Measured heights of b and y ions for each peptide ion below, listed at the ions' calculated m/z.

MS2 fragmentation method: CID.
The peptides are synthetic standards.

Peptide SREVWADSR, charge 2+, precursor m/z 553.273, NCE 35
175.12 (0.020) [y1] 244.14 (0.020) [b2] 262.15 (0.610) [y2] 448.22 (0.010) [y4] 634.29 (0.020) [y5] 729.37 (0.020) [b6] 733.36 (0.020) [y6] 844.39 (1.000) [b7] 862.41 (0.020) [y7] 931.43 (0.010) [b8]

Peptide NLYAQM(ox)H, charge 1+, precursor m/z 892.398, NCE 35
303.11 (0.290) [y2] 391.20 (0.250) [b3] 431.17 (0.170) [y3] 462.23 (0.180) [b4] 502.21 (0.760) [y4] 590.29 (0.290) [b5] 665.27 (0.900) [y5] 737.33 (1.000) [b6] 778.36 (0.250) [y6]

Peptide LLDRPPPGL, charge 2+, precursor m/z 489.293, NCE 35
227.18 (0.180) [b2] 286.18 (0.060) [y3] 342.20 (0.060) [b3] 346.71 (0.050) [b6^2+] 376.21 (0.040) [y7^2+] 383.23 (0.050) [y4] 395.23 (0.150) [b7^2+] 423.75 (0.230) [b8^2+] 432.75 (0.090) [y8^2+] 480.28 (1.000) [y5]
498.30 (0.500) [b4] 595.36 (0.040) [b5] 636.38 (0.080) [y6] 692.41 (0.050) [b6] 751.41 (0.780) [y7] 846.48 (0.060) [b8] 864.49 (0.070) [y8]

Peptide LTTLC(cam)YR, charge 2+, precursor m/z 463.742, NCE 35
175.12 (0.020) [y1] 215.14 (0.280) [b2] 316.19 (0.020) [b3] 338.18 (0.050) [y2] 356.68 (0.110) [y5^2+] 407.20 (0.020) [y6^2+] 429.27 (0.060) [b4] 498.21 (0.240) [y3] 589.30 (0.020) [b5] 611.30 (0.170) [y4]
712.34 (1.000) [y5] 752.36 (0.020) [b6] 813.39 (0.070) [y6]

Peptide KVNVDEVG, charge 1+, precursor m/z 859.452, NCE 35
342.21 (0.020) [b3] 441.28 (0.120) [b4] 518.25 (0.010) [y5] 556.31 (0.300) [b5] 632.29 (0.040) [y6] 685.35 (0.310) [b6] 731.36 (0.020) [y7] 784.42 (1.000) [b7]

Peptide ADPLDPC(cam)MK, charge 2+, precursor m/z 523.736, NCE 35
187.07 (0.010) [b2] 325.64 (0.010) [y5^2+] 397.21 (0.020) [b4] 430.70 (1.000) [y7^2+] 488.22 (0.010) [y8^2+] 512.24 (0.040) [b5] 535.24 (0.050) [y4] 650.26 (0.030) [y5] 860.40 (0.040) [y7]

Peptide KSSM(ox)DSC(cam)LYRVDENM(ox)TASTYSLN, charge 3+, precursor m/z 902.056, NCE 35
333.18 (0.040) [y3] 496.24 (0.040) [y4] 565.23 (0.020) [b5] 597.29 (0.050) [y5] 622.77 (0.030) [b10^2+] 672.31 (0.060) [b11^2+] 684.32 (0.100) [y6] 729.82 (0.110) [b12^2+] 755.36 (0.050) [y7] 794.34 (0.150) [b13^2+]
808.86 (0.120) [y14^2+] 812.29 (0.020) [b7] 851.36 (0.030) [b14^2+] 856.40 (0.040) [y8] 890.40 (0.090) [y15^2+] 925.38 (0.130) [b8] 975.41 (0.160) [b16^2+] 1003.44 (0.020) [y9] 1010.92 (1.000) [b17^2+] 1054.44 (0.330) [b18^2+]
1070.47 (0.030) [y18^2+] 1088.44 (0.020) [b9] 1104.96 (0.370) [b19^2+] 1117.48 (0.040) [y10] 1127.98 (0.020) [y19^2+] 1186.50 (0.860) [b20^2+] 1230.01 (0.520) [b21^2+] 1246.53 (0.020) [y11] 1286.55 (0.550) [b22^2+] 1288.53 (0.030) [y22^2+]
1361.55 (0.010) [y12]

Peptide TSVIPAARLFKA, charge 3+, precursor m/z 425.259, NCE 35
189.09 (0.167) [b2] 288.16 (0.051) [b3] 388.74 (0.013) [y7^2+] 401.24 (0.103) [b4] 437.27 (0.359) [y8^2+] 493.81 (0.564) [y9^2+] 543.35 (1.000) [y10^2+] 586.86 (0.128) [y11^2+] 592.86 (0.026) [b11^2+] 873.53 (0.013) [y8]

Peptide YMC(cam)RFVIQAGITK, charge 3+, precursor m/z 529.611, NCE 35
248.16 (0.030) [y2] 295.11 (0.110) [b2] 306.13 (0.010) [b4^2+] 309.18 (0.050) [y6^2+] 361.24 (0.020) [y3] 365.73 (0.220) [y7^2+] 379.66 (0.030) [b5^2+] 415.26 (0.640) [y8^2+] 418.27 (0.170) [y4] 429.19 (0.410) [b6^2+]
455.14 (0.050) [b3] 485.74 (0.170) [b7^2+] 488.79 (0.010) [y9^2+] 489.30 (0.350) [y5] 549.76 (0.160) [b8^2+] 566.85 (0.070) [y10^2+] 585.28 (0.120) [b9^2+] 611.24 (0.040) [b4] 613.79 (0.030) [b10^2+] 617.36 (0.530) [y6]
646.86 (1.000) [y11^2+] 670.34 (0.030) [b11^2+] 712.38 (0.350) [y12^2+] 720.86 (0.050) [b12^2+] 730.45 (0.470) [y7] 758.31 (0.040) [b5] 829.51 (0.040) [y8] 857.38 (0.250) [b6] 970.46 (0.060) [b7]

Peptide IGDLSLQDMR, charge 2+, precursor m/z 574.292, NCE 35
171.11 (0.020) [b2] 175.12 (0.030) [y1] 286.14 (0.380) [b3] 306.16 (0.570) [y2] 399.22 (0.190) [b4] 421.19 (0.240) [y3] 431.73 (0.010) [y7^2+] 486.26 (0.140) [b5] 489.24 (0.050) [y8^2+] 517.75 (0.050) [y9^2+]
549.24 (0.450) [y4] 599.34 (0.090) [b6] 662.33 (0.420) [y5] 727.40 (0.100) [b7] 749.36 (1.000) [y6] 842.43 (0.450) [b8] 862.45 (0.190) [y7] 973.47 (0.050) [b9] 977.47 (0.170) [y8] 1034.49 (0.160) [y9]

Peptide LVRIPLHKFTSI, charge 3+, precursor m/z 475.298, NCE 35
185.13 (0.070) [b3^2+] 213.16 (0.030) [b2] 219.13 (0.100) [y2] 241.68 (0.030) [b4^2+] 290.20 (0.270) [b5^2+] 298.18 (0.010) [y5^2+] 320.18 (0.020) [y3] 346.74 (0.080) [b6^2+] 366.71 (0.380) [y6^2+] 369.26 (0.120) [b3]
415.27 (0.250) [b7^2+] 423.25 (0.120) [y7^2+] 467.25 (0.110) [y4] 479.32 (0.090) [b8^2+] 482.34 (0.150) [b4] 528.32 (0.030) [y9^2+] 552.86 (0.240) [b9^2+] 579.40 (0.050) [b5] 595.34 (0.330) [y5] 603.38 (0.230) [b10^2+]
606.37 (0.370) [y10^2+] 646.90 (0.620) [b11^2+] 655.90 (1.000) [y11^2+] 692.48 (0.400) [b6] 732.40 (0.280) [y6] 829.54 (0.130) [b7] 845.49 (0.020) [y7]